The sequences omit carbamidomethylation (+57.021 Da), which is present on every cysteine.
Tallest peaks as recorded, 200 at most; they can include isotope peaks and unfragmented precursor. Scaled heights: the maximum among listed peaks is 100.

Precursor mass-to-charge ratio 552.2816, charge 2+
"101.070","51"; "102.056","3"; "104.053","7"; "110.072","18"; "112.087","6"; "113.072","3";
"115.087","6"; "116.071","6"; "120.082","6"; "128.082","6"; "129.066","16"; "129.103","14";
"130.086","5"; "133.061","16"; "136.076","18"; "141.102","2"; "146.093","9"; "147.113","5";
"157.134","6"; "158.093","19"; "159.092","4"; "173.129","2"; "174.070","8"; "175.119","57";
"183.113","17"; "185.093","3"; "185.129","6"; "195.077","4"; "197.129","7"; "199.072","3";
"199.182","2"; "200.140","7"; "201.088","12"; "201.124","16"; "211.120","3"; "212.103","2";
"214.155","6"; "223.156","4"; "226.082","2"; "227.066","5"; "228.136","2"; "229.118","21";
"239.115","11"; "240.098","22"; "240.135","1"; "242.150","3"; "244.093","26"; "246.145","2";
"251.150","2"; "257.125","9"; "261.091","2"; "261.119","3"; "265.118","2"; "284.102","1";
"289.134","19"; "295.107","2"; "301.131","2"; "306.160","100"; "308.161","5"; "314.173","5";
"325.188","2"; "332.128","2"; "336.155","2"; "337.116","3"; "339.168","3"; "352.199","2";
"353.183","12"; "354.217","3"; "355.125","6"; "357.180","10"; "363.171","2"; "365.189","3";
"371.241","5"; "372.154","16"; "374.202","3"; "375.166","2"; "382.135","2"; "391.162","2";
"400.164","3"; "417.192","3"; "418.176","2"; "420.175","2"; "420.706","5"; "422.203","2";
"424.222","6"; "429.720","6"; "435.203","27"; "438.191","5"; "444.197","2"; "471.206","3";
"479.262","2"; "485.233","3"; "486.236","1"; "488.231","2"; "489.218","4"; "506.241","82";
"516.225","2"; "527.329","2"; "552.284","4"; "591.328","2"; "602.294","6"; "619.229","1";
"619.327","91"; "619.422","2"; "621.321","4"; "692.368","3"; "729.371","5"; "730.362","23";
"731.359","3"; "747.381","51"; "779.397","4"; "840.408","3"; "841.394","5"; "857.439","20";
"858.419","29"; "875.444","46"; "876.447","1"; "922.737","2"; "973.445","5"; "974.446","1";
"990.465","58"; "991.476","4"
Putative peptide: IDQQLAEMR
Certainty: 99%
Lower-ranked matches: nothing close
Chemical formula: C45H78N14O16S | Calculated mass: 1102.5441 Da | Precursor mass error: +4.1 ppm | Bond coverage: 8 of 8 | From protein: Uncharacterized protein (HMPREF9195_00429, A0AA87NTM1) | Location: 636-644 | Measured neutral mass: 1102.549 Da | Order not shown by the fragments: none
What each peak is:
m/z 101.070: Q immonium
m/z 102.056: E immonium
m/z 104.053: M immonium
m/z 112.087: R-NH3 immonium
m/z 157.134: int. LA-CO
m/z 158.093: y1-NH3
m/z 175.119: y1
m/z 185.129: int. LA
m/z 201.088: int. AE
m/z 201.124: a2
m/z 214.155: int. QL-CO
m/z 229.118: b2
m/z 242.150: int. QL
m/z 244.093: int. DQ
m/z 257.125: int. QQ
m/z 261.091: int. EM
m/z 289.134: y2-NH3
m/z 306.160: y2
m/z 314.173: int. LAE
m/z 332.128: int. AEM
m/z 339.168: b3-H2O
m/z 357.180: b3
m/z 365.189: y6-H2O 2+
m/z 372.154: int. DQQ
m/z 374.202: y6 2+
m/z 417.192: y3-H2O
m/z 418.176: y3-NH3
m/z 429.720: y7-NH3 2+
m/z 435.203: y3
m/z 485.233: b4
m/z 486.236: b4 iso1
m/z 488.231: y4-H2O
m/z 489.218: y4-NH3
m/z 506.241: y4
m/z 552.284: prec 2+
m/z 602.294: y5-NH3
m/z 619.327: y5
m/z 729.371: y6-H2O
m/z 730.362: y6-NH3
m/z 747.381: y6
m/z 857.439: y7-H2O
m/z 858.419: y7-NH3
m/z 875.444: y7
m/z 876.447: y7 iso1
m/z 973.445: y8-NH3
m/z 974.446: y8-NH3 iso1
m/z 990.465: y8
m/z 991.476: y8 iso1

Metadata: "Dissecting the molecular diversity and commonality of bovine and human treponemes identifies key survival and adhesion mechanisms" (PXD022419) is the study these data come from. Conditions of this sample: material: cell pellet. Digestion: trypsin. Spectra were acquired on Q Exactive.